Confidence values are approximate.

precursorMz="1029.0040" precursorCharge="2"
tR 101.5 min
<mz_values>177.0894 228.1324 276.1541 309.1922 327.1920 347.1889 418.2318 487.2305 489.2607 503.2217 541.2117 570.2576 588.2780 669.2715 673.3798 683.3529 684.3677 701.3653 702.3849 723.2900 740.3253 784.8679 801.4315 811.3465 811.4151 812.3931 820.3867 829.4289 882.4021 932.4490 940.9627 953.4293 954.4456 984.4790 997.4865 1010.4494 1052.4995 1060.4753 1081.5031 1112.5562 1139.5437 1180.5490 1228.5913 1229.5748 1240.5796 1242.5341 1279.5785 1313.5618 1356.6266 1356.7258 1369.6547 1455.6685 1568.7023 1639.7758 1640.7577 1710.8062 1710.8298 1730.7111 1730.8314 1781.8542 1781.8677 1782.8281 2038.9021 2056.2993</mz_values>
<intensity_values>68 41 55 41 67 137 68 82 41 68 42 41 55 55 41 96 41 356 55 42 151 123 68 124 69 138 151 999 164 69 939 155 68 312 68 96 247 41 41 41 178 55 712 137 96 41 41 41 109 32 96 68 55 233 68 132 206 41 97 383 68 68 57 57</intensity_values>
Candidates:
1. NLVC(+57.02)TLQPANEEQAAAAVSA | secure
Mods: carbamidomethylation on C4 | Chemical formula: C85H141N25O32S | Theoretical neutral mass: 2055.9895 Da | Matched intensity: 49% | Observed mass: 2055.993 Da | Order not shown by the fragments: N1-L2, P8-A9, N10-E11, Q13-A14, S19-A20
Assignments: {"177.0894": "y2", "228.1324": "b2", "276.1541": "y3", "309.1922": "b3-H2O", "347.1889": "y4", "418.2318": "y5", "487.2305": "b4", "489.2607": "y6", "588.2780": "b5", "683.3529": "b6-H2O", "701.3653": "b6", "801.4315": "a7", "811.4151": "b7-H2O", "812.3931": "b7-NH3", "829.4289": "b7", "1060.4753": "y11", "1228.5913": "y13", "1240.5796": "b11", "1356.6266": "y14", "1369.6547": "b12", "1639.7758": "b15", "1710.8062": "b16", "1730.8314": "y17", "1781.8542": "b17"}

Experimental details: The analysed material came from Arabidopsis thaliana. Protein digestion was performed with trypsin. Acquisition was done on TripleTOF 5600.